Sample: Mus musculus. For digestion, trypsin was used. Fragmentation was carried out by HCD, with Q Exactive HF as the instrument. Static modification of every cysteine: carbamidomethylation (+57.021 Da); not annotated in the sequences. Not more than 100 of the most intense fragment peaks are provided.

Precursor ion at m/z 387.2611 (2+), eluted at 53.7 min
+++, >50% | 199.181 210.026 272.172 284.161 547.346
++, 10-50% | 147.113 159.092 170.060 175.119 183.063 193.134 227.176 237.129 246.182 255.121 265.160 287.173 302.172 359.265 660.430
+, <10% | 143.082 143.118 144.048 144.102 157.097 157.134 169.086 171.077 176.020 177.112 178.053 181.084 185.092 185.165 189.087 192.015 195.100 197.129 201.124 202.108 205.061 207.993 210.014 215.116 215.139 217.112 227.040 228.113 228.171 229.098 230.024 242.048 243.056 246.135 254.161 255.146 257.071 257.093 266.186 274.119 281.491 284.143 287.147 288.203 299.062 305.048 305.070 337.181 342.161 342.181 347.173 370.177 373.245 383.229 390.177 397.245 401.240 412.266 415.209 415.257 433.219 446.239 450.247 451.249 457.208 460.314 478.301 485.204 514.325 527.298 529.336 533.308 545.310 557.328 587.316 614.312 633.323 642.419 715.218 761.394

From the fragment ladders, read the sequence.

The 2+ precursor at m/z 387.2611 corresponds to a neutral mass of 772.508 Da.

y ladder, starting at 19.018 for water plus a proton, read from the C-terminus:
y1 147.113: +128.095 = K
y2 246.182: +99.069 = V
y3 359.265: +113.083 = L/I
y4 460.314: +101.049 = T
y5 547.346: +87.032 = S
y6 660.430: +113.084 = L/I
Last y ion to MH+: 113.08 = L/I

The b series is read from the N-terminus and starts from a proton (1.007):
b2 227.176: +226.169 = a gap consistent with L/I + L/I
b4 415.257: +188.081 = a gap that could be G + M, or S + T
(MH+ - H2O) less the final b ion: 340.25 = a gap of unknown composition

The match is the peptide LLSTLVK. Its calculated mass is 772.506 Da. The mass differences alone cannot distinguish L from I.

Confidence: firm
Fragment annotation: 147.11 y1; 199.18 a2; 227.18 b2; 228.17 y2-H2O; 246.18 y2; 284.16 internal LST-H2O; 302.17 internal LST; 359.27 y3; 397.25 b4-H2O; 401.24 internal STLV; 415.26 b4; 460.31 y4; 529.34 y5-H2O; 547.35 y5; 642.42 y6-H2O; 660.43 y6